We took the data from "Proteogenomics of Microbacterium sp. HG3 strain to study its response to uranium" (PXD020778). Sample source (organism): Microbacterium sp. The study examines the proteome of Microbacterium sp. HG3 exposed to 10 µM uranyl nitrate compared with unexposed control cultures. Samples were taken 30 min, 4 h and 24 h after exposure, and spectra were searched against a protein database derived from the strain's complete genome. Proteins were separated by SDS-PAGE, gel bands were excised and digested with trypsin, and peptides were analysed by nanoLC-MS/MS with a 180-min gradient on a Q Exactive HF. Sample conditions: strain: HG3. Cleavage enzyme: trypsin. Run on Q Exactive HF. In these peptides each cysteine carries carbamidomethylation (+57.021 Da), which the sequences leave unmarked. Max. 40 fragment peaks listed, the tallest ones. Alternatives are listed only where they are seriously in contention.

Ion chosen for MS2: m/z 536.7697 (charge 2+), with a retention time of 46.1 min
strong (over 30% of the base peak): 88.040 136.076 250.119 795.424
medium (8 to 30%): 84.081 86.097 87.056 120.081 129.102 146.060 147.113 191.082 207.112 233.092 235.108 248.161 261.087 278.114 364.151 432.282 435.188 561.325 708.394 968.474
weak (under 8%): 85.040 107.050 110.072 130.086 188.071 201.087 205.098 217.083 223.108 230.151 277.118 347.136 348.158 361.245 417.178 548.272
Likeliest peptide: NYSFEAITK (99%)
Modified residues: none; Formula: C49H73N11O16; Calculated monoisotopic mass: 1071.5237 Da; Mass error: +1.1 ppm; Backbone bonds with an ion: 7 of 8; Measured neutral mass: 1071.525 Da
What each peak is: 147.113 -> y1, 248.161 -> y2, 361.245 -> y3, 432.282 -> y4, 561.325 -> y5, 708.394 -> y6, 795.424 -> y7, 278.114 -> b2, 129.102 -> y1-H2O, 130.086 -> y1-NH3, 230.151 -> y2-H2O, 261.087 -> b2-NH3, 347.136 -> b3-H2O, 87.056 -> a1, 250.119 -> a2, 201.087 -> internal-EA, 207.112 -> internal-SF-CO, 235.108 -> internal-SF, 277.118 -> internal-FE, 348.158 -> internal-FEA, 364.151 -> internal-SFE, 435.188 -> internal-SFEA, 84.081 -> K-NH3 immonium, 86.097 -> L/I immonium, 120.081 -> F immonium, 136.076 -> Y immonium